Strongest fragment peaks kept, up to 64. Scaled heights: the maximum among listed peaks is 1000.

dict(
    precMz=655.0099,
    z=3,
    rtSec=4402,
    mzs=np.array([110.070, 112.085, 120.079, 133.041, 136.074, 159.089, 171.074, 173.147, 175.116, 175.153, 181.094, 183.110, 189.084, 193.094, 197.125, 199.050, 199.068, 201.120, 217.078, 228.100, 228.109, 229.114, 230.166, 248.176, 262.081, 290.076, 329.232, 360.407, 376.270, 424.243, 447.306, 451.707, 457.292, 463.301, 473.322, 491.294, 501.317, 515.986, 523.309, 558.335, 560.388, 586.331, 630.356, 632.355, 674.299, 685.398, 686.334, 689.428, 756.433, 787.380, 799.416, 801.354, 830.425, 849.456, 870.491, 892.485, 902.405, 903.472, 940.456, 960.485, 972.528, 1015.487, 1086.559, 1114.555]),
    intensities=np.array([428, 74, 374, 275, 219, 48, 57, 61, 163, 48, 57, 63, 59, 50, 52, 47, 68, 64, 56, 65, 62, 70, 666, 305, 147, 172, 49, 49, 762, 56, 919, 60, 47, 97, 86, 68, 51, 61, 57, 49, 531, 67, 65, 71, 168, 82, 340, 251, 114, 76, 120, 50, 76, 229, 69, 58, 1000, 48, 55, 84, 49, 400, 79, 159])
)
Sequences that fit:
- TDTRAEIDLVC(cam)ELAK(tmt): confident, 99%
Theoretical neutral mass: 1962.0295 Da
Error: -11.0 ppm
Explained intensity: 60%
Cleavages seen: 10 of 14
Protein match: Monofunctional C1-tetrahydrofolate synthase, mitochondrial (Mthfd1l, Q3V3R1)
Annotated peaks: b8 at 902.41, y2 at 447.31, y1 at 376.27, whole tag at 230.17, y3 at 560.39, b9 at 1015.49, immonium C(cam) at 133.04, y4 at 689.43, y5 at 849.46, int. C(cam)E at 290.08, b6 at 674.30, b10 at 1114.56, int. C(cam)E-CO at 262.08, a10 at 1086.56, b7 at 787.38, immonium R-NH3 at 112.09, int. ID at 229.11, b2-H2O at 199.07, int. ID-CO at 201.12, b8 2+ at 451.71, a2 at 189.08, b2 at 217.08

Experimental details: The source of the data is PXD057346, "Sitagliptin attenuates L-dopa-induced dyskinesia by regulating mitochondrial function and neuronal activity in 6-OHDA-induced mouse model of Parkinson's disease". Sample species: Mus musculus. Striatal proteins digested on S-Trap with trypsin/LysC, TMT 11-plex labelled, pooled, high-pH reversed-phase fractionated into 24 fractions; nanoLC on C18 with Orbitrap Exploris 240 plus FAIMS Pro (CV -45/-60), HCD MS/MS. Experimental condition: run type: fraction series; material: striatum; mixed conditions: vehicle + L-dopa and sitagliptin + L-dopa; fraction: fraction 03. Digestion protease: trypsin. The instrument was Orbitrap Exploris 240, and the fragmentation method was HCD.